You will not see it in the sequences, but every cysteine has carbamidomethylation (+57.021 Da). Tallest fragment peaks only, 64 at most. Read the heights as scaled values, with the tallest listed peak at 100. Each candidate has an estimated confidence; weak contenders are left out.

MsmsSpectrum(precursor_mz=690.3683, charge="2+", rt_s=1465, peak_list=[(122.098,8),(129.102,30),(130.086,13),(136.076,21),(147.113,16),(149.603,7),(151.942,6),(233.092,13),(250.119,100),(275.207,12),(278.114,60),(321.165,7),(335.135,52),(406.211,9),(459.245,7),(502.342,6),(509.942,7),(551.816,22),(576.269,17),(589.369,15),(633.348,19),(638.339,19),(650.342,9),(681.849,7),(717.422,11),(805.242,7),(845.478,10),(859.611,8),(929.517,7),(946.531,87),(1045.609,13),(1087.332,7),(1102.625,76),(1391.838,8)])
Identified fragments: 147.113 [y_1 +K]; 275.207 [y_2 +K]; 502.342 [y_4 +NI]; 589.369 [y_5 +S]; 717.422 [y_6 +Q]; 845.478 [y_7 +Q]; 946.531 [y_8 +T]; 1045.609 [y_9 +V]; 1102.625 [y_10 +G]; 551.816 [y_10(2+)]; 633.348 [y_11(2+) +Y]; 278.114 [b_2 +NY]; 335.135 [b_3 +G]; 129.102 [y_1-18]; 130.086 [y_1-17]; 929.517 [y_8-17]; 250.119 [a_2]; 681.849 [precursor-17(2+)]; 136.076 [Imm-Y]
Best hit: NYGVTQQSNIKK (near certain)
Modifications: none | Chemical formula: C59H98N18O20 | Mass error: +1.1 ppm | Matched intensity: 80% | Backbone bonds with an ion: 10 of 11 | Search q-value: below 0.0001 | Protein: Metal-dependent hydrolase (BATR1942_12750, A0ABN3ZE40) | Location: 81-92 | Species: Bacillus atrophaeus | Precursor neutral mass: 1378.722 Da | Order not shown by the fragments: N9-I10

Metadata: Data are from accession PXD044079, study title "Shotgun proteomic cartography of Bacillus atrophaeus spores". Sample species: Bacillus atrophaeus ATCC 9372. Experimental condition: strain: ATCC 9372; material: spores; extract: SDS-PAGE single band, trypsin digest. The peptides come from proteins digested with trypsin. Instrument: Q Exactive HF.